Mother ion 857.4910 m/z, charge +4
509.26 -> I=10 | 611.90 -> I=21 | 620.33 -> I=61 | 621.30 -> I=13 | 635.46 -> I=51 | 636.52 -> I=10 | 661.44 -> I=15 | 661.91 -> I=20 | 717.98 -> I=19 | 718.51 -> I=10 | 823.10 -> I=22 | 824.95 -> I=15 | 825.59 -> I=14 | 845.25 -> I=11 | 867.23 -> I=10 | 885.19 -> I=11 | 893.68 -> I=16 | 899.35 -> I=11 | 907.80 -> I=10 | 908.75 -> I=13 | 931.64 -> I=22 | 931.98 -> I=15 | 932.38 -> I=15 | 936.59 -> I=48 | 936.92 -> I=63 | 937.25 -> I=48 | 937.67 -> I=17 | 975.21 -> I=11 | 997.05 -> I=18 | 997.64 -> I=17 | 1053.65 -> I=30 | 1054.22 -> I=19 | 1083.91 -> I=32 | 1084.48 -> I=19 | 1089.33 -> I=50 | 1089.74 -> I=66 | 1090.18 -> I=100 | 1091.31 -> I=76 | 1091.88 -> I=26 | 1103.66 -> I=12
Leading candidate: (tmtpro)-AEN(deam)GK(tmtpro)LVINGSPITIFQERDPSK(tmtpro), favoured, 70%
Peaks accounted for: 611.90 (b6++); 620.33 (b3); 621.30 (b3 M+1); 635.46 (y3); 636.52 (y3 M+1); 661.44 (b7++); 717.98 (b8++); 936.92 (y20+++); 975.21 (y21+++); 997.05 (y15++); 1053.65 (y16++)

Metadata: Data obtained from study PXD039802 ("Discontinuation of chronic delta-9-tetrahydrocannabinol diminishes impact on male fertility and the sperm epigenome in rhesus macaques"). Biological source: Macaca mulatta. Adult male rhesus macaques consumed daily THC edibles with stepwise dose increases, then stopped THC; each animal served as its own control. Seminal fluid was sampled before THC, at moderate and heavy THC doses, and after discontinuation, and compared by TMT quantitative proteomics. The protease here was trypsin. The measurements were made on Orbitrap Fusion. Fragment masses are of low resolution, good to about 0.5 m/z.